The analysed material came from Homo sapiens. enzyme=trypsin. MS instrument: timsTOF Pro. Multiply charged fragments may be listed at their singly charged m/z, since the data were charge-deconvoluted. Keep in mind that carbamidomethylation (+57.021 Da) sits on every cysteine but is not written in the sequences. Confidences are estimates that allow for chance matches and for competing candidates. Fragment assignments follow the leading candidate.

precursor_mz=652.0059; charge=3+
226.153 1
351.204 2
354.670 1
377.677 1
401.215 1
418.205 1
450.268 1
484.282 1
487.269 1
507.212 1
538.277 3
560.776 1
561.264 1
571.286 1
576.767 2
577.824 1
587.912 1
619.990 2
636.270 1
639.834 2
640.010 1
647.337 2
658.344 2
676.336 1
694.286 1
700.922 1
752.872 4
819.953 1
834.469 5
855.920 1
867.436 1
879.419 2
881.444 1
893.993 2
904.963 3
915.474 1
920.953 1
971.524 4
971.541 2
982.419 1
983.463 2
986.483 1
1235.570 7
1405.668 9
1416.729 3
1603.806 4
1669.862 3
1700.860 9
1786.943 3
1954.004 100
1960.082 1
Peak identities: 351.204 (y3+ +FGK), 450.268 (y4+ +V), 834.469 (y8+), 971.524 (y9+ +H), 658.344 (y12++ +CAI), 1416.729 (y13+ +T), 1700.860 (y15+ +FH), 401.215 (b3+ +[Delta:H(2)C(2)]-VQF), 538.277 (b4+ +H), 983.463 (b8+), 560.776 (b9++ +H), 1235.570 (b10+ +D), 1405.668 (b12+ +LG), 752.872 (b13++ +V), 1603.806 (b14+ +V), 867.436 (b15-NH3++), 226.153 (a2+), 1954.004 (parent+)
Possible identities:
#1 [Delta:H(2)C(2)]-VQFHTCAIHDLGVVFGK - probable
Modified residues: an acetaldehyde adduct on the N-terminus
Calculated mass: 1952.9931 Da
Error: +1.4 ppm
Protein: Tensin-1 (TNS1, Q9HBL0)
Species: Homo sapiens
Observed mass: 1952.996 Da